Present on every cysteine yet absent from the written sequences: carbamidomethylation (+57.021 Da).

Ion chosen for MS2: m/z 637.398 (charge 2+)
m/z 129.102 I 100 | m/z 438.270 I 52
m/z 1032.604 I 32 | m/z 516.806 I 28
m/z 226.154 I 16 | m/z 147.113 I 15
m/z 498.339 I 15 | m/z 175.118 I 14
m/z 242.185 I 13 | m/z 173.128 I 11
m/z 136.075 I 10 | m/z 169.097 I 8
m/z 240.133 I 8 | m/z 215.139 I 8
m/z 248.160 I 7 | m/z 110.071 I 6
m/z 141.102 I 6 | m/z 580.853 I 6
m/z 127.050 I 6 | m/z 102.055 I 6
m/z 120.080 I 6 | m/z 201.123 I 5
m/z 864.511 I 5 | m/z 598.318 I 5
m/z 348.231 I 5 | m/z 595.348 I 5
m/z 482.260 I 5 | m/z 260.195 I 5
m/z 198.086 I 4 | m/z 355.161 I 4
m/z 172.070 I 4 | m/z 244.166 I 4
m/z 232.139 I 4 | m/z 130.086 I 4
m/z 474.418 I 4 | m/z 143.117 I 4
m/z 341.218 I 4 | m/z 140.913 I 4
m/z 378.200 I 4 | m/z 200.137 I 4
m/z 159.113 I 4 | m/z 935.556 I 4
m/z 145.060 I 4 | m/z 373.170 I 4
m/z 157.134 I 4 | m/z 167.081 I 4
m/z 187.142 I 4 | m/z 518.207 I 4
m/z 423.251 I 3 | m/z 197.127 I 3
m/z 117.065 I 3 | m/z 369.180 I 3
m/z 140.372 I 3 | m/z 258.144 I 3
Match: IKPAAELIPPPK, probability 99%
Chemical formula: C61H104N14O15
Calculated mass: 1272.7806 Da
Share of listed intensity explained: 60%
Bonds covered: 8 of 11
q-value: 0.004
From protein: HMA domain-containing protein (AXG93_638s1140, A0A176W7K7)
Position in protein: 146-157
Taxon: Marchantia polymorpha
Observed mass: 1272.781 Da
Order not shown by the fragments: A5-I8
Fragment matches:
m/z 129.102 I 100 y1-18 | m/z 438.270 I 52 y4
m/z 1032.604 I 32 y10 | m/z 516.806 I 28 y10^2
m/z 226.154 I 16 y2-18 | m/z 147.113 I 15 y1
m/z 498.339 I 15 n/a | m/z 175.118 I 14 n/a
m/z 242.185 I 13 b2 | m/z 173.128 I 11 n/a
m/z 136.075 I 10 n/a | m/z 169.097 I 8 n/a
m/z 240.133 I 8 internal PAA | m/z 215.139 I 8 n/a
m/z 248.160 I 7 n/a | m/z 110.071 I 6 n/a
m/z 141.102 I 6 n/a | m/z 580.853 I 6 y11^2
m/z 127.050 I 6 n/a | m/z 102.055 I 6 immonium E
m/z 120.080 I 6 n/a | m/z 201.123 I 5 n/a
m/z 864.511 I 5 y8 | m/z 598.318 I 5 n/a
m/z 348.231 I 5 n/a | m/z 595.348 I 5 n/a
m/z 482.260 I 5 internal PAAEL | m/z 260.195 I 5 n/a
m/z 198.086 I 4 n/a | m/z 355.161 I 4 n/a
m/z 172.070 I 4 n/a | m/z 244.166 I 4 y2
m/z 232.139 I 4 n/a | m/z 130.086 I 4 y1-17
m/z 474.418 I 4 n/a | m/z 143.117 I 4 n/a
m/z 341.218 I 4 y3 | m/z 140.913 I 4 n/a
m/z 378.200 I 4 n/a | m/z 200.137 I 4 n/a
m/z 159.113 I 4 n/a | m/z 935.556 I 4 y9
m/z 145.060 I 4 n/a | m/z 373.170 I 4 n/a
m/z 157.134 I 4 n/a | m/z 167.081 I 4 n/a
m/z 187.142 I 4 n/a | m/z 518.207 I 4 n/a
m/z 423.251 I 3 n/a | m/z 197.127 I 3 n/a
m/z 117.065 I 3 n/a | m/z 369.180 I 3 n/a
m/z 140.372 I 3 n/a | m/z 258.144 I 3 n/a

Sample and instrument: Organism(s): Marchantia polymorpha. Sample details: run type: fraction series; material: thallus with rhizoids; pooled conditions: Tak-1, Tak-2, Mpfer-1, Mpmri-1; extract: strong cation exchange fractionation; fraction: SCX fraction 7. enzyme=trypsin. Peptides were fragmented with HCD and the spectra were recorded on Q Exactive Plus.